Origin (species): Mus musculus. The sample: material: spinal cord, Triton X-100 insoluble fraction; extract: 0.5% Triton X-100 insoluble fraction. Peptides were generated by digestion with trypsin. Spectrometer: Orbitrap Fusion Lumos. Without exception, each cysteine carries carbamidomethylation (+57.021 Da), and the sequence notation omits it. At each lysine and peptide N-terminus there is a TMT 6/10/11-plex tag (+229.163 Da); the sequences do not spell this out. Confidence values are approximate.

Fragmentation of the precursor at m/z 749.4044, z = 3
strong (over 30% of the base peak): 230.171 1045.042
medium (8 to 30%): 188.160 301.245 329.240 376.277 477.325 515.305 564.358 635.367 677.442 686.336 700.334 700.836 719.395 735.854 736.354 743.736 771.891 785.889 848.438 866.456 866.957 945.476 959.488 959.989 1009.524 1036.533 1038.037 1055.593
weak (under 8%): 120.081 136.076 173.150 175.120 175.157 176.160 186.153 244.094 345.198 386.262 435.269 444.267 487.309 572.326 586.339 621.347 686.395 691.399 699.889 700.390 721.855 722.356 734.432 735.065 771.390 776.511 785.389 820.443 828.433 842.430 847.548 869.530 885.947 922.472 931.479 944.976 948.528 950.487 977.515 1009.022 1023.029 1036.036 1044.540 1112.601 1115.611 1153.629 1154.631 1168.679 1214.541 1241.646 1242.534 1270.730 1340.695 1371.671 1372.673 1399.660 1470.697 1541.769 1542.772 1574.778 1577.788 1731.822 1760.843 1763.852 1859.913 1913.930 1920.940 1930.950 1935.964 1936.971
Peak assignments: y1 +K 376.277; y2 +T 477.325; y3 +S 564.358; y4 +I 677.442; y5 +V 776.511; y6 +A 847.548; y8 +GE[Cation:Na] 1055.593; y9 +L 1168.679; y10^2 +T 635.367; y11^2 +E 699.889; y14^2 +GFE 866.456; y16^2 +GE 959.488; b1 +V 329.240; b2 +G 386.262; b3 +E 515.305; b4 +G 572.326; b5 +F 719.395; b6 +E 848.438; b11 1399.660; b12 +A 1470.697; y15-NH3^2 922.472; y16-H2O^2 950.487; a1 301.245; a3 487.309; a5 691.399; a6 820.443; a11 1371.671; precursor-NH3^3 743.736; int. GEG 244.094; imm. F 120.081; tag ion 230.171; y11^2+i 700.390; y14^2+i 866.957; a11+i 1372.673
Suggested sequence: VGEGFEETLGEAVISTK with a sodium ion in place of a proton (+21.982 Da); the site is not settled
Chance of being right: 0.45
Close rivals: VGEGFEETLGEAVLSTK plus a sodium ion in place of a proton (+21.982 Da), site not determined (prob. 0.45)
Precursor neutral mass: 2245.191 Da